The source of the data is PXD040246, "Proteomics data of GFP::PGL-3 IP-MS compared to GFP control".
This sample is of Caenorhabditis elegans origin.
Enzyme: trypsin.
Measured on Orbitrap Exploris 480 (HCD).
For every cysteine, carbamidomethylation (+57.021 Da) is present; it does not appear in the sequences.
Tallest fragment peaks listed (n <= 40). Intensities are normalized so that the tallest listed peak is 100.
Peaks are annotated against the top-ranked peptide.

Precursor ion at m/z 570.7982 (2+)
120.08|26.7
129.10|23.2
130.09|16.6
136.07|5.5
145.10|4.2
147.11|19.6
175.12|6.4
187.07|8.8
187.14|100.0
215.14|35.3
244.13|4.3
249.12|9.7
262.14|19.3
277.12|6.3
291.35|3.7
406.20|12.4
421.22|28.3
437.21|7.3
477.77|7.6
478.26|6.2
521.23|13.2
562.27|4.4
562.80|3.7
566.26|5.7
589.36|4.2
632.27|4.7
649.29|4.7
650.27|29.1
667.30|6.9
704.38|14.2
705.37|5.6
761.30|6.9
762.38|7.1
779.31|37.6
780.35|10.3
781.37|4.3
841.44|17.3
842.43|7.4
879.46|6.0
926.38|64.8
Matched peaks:
- 147.11: y1 +K
- 262.14: y2 +D
- 704.38: y6
- 841.44: y7 +H
- 421.22: y7^2
- 477.77: y8^2 +L
- 187.07: b2 +DA
- 437.21: b4 +LH
- 566.26: b5 +E
- 667.30: b6 +T
- 879.46: b8 +LV
- 129.10: y1-H2O
- 130.09: y1-NH3
- 244.13: y2-H2O
- 649.29: b6-H2O
- 762.38: b7-H2O
Best candidate: DALHETLVDK
Certainty: 0.99
Alternative assignments: n/a
Error: -0.4 ppm; Backbone bonds with an ion: 7 of 9; From protein: Phorbol-ester/DAG-type domain-containing protein (citk-2, Q21025); Organism: Caenorhabditis elegans